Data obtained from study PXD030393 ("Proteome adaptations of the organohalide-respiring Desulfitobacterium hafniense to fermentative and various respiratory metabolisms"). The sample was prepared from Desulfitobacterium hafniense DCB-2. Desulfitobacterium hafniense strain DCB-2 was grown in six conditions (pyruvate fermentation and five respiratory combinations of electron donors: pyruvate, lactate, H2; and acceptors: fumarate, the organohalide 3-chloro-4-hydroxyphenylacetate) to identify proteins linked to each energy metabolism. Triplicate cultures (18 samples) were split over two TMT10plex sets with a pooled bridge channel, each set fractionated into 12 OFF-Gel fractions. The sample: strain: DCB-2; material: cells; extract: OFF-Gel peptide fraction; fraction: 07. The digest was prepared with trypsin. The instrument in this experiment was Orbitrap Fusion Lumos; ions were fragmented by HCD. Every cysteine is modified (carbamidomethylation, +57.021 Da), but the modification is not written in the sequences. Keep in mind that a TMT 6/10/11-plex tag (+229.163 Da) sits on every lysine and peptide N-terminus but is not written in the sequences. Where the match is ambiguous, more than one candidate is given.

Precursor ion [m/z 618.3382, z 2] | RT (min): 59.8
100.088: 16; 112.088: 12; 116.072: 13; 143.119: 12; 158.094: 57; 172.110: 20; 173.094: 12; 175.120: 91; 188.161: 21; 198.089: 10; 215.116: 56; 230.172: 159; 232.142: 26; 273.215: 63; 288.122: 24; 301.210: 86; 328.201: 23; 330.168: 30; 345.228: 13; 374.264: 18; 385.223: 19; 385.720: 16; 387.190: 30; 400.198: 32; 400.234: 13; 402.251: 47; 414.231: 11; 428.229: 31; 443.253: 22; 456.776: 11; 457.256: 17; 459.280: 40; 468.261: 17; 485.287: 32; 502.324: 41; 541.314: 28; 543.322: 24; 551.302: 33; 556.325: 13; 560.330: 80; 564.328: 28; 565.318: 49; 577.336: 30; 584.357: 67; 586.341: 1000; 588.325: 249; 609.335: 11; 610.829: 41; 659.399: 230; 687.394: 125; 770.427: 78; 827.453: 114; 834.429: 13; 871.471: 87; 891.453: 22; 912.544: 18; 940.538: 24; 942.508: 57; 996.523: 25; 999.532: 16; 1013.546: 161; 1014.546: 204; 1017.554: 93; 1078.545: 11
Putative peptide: ATGEVM[Oxidation]GLGR
Probability: 0.99
Other candidates: nothing close
Precursor error: +6.1 ppm; Matched intensity: 70%; Bond coverage: 8 of 9; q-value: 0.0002; Protein: Carbamoyl phosphate synthase large chain (carB, B8FT10); Precursor neutral mass: 1234.662 Da; Order taken from the database: T2-G3
Matched peaks:
y1: 175.120
y2: 232.142
y3: 345.228
b1: 301.210
b3: 459.280
b4: 588.325
b5: 687.394
b6: 834.429
b7: 891.453
y1-NH3: 158.094
y2-NH3: 215.116
y3-NH3: 328.201
y4-NH3: 385.223
y5-CH4SO: 485.287
y6-CH4SO: 584.357
y8-CH4SO: 770.427
y9-CH4SO: 871.471
b7-CH4SO: 827.453
b8-CH4SO: 940.538
a1: 273.215
a2: 374.264
a4: 560.330
a5: 659.399
precursor-CH4SO(2+): 586.341
precursor-H2O(2+): 609.335
int(TGE): 288.122
int(TGEV): 387.190
R-NH3 immonium: 112.088
whole tag: 230.172